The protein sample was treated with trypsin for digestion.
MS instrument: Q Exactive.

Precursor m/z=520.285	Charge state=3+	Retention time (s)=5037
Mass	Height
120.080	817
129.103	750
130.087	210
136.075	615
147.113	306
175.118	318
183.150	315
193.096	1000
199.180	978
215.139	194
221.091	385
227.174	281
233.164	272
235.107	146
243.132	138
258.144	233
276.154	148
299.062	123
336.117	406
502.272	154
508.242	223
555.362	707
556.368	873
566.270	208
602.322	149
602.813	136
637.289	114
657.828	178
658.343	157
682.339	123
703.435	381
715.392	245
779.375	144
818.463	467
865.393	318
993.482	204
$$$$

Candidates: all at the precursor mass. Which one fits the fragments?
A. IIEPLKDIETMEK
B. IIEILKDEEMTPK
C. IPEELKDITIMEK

Option A. A count of matched b and y ions gives 8 for A, 4 for B and 2 for C.

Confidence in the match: firm
Ions assigned: 147.113 y1, 276.154 y2, 508.242 y4, 637.289 y5, 865.393 y7, 993.482 y8, 602.322 y10²⁺, 227.174 b2, 129.103 y1-H2O, 130.087 y1-NH3, 258.144 y2-H2O, 657.828 y11-H2O²⁺, 199.180 a2